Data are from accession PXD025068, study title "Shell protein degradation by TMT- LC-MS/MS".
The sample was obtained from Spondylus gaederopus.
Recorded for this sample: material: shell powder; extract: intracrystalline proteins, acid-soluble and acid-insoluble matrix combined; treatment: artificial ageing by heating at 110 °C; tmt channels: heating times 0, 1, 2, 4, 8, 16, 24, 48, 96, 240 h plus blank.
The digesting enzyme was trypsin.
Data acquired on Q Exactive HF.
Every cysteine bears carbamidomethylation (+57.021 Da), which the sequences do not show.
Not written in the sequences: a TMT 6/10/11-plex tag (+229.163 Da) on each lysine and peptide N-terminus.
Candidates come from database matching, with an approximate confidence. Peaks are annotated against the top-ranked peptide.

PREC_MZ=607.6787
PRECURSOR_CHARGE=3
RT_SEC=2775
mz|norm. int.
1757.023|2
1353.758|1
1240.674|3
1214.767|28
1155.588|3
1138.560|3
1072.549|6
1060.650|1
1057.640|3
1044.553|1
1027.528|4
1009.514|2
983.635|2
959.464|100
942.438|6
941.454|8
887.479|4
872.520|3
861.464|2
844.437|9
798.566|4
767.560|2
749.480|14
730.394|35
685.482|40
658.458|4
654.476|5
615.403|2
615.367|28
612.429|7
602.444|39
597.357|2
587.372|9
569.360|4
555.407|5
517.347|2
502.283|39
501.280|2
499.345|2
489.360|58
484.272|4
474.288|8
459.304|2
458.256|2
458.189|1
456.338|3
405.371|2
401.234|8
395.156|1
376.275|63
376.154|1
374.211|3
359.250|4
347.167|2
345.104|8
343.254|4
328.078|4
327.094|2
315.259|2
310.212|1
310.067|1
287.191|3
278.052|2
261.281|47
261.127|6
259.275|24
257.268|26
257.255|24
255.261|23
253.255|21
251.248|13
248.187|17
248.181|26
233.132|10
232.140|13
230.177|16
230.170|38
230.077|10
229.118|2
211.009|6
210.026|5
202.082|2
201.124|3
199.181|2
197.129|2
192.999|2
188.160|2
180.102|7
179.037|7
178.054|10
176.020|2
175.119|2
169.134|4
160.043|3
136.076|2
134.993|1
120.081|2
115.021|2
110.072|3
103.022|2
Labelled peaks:
- y1, 376.275
- y2, 489.360
- y3, 602.444
- y4, 749.480
- b1, 287.191
- b2, 401.234
- b3, 502.283
- b4, 615.367
- b5, 730.394
- b6, 844.437
- b7, 959.464
- b8, 1072.549
- y1-NH3, 359.250
- y4-CH4SO, 685.482
- y5-CH4SO, 798.566
- b3-H2O, 484.272
- b4-H2O, 597.357
- b7-H2O, 941.454
- b7-NH3, 942.438
- b9-CH4SO, 1155.588
- a3, 474.288
- a4, 587.372
- a8, 1044.553
- internal LD-CO, 201.124
- internal DN-CO, 202.082
- internal LD, 229.118
- internal DN, 230.077
- internal IM[+15.9949]-CO, 233.132
- internal IM[+15.9949], 261.127
- internal DND, 345.104
- internal IM[+15.9949]L, 374.211
- internal DIM[+15.9949], 376.154
- internal LDND, 458.189
- cleaved tag, 230.170
Putative IDs: {"GNTLDNDIM[+15.9949]LIK": 0.99}
Mass error: +1.3 ppm
Share of listed intensity explained: 57%
Bonds covered: 11 of 11
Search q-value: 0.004
Source protein: Trypsin (P00761)
Neutral mass: 1820.014 Da